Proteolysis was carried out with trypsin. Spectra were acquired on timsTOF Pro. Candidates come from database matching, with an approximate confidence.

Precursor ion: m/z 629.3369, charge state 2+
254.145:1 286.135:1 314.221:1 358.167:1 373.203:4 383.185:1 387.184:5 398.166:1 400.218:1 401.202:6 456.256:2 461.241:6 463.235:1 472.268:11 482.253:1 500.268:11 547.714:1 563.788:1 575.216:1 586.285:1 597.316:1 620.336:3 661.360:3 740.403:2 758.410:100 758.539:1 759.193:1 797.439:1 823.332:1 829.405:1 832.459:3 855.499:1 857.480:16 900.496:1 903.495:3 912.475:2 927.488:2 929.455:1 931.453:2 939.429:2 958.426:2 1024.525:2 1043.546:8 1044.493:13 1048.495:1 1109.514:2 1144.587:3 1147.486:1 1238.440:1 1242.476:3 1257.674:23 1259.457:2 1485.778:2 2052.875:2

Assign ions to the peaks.
y4 at 461.241, y6 at 661.360, y7 at 758.410, y8 at 857.480, y10 at 1043.546, y11 at 1144.587, b4 at 401.202, b5 at 500.268, b6 at 597.316, b8 at 797.439, y7-H2O at 740.403, y11-H2O^2+ at 563.788, b3-H2O at 254.145, b4-H2O at 383.185, b5-H2O at 482.253, a4 at 373.203, precursor-H2O^2+ at 620.336, precursor at 1257.674, internal TGEV at 387.184

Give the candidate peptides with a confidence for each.
LTGEVPTVGQTR (99%)

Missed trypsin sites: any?
No missed sites.

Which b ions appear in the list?
b4, b5, b6 and b8.

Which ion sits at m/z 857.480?
Ion: y8. m/z: 857.480. Corresponds to the last 8 residues (VPTVGQTR), charge 1+.